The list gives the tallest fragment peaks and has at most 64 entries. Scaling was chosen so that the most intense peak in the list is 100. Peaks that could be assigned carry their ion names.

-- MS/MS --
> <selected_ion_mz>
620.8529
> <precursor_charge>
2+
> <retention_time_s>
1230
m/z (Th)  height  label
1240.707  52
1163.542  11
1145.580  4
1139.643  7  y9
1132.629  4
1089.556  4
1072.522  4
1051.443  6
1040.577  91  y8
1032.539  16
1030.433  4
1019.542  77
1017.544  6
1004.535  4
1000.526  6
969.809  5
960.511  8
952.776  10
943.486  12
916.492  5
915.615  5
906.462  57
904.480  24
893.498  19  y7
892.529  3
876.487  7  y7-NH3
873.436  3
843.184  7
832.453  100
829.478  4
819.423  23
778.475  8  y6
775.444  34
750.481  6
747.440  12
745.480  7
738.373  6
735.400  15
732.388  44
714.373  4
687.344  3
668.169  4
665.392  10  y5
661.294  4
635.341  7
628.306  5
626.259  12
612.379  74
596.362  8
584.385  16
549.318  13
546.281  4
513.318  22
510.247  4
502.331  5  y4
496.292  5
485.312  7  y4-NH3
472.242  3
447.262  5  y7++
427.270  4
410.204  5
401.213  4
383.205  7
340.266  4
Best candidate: TVFDIYNKIK
Chance of being right: 99%
Formula: C59H93N13O16
Precursor mass error: +4.0 ppm
Matched intensity: 17%
Protein match: Annexin (P43SY_001943, A0AAD5LT56)
Order taken from the database: N7-K10

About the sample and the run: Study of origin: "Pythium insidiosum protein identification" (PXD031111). The sample was obtained from Pythium sp. PV So7. The study profiles the secreted/extracellular proteome (secretome) of the human and animal pathogenic oomycete Pythium insidiosum, strain Pi-S, a clinical isolate. Cell-free culture filtrates from cultures grown at ambient (25 °C) and body (37 °C) temperature were analysed in duplicate to find temperature-responsive secreted proteins. Recorded for this sample: strain: Pi-S; material: cell-free culture filtrate; medium: Sabouraud dextrose broth; time: 7 days; treatment: 37 °C (body temperature). The protease here was trypsin. Spectrometer: Bruker Daltonics micrOTOF series.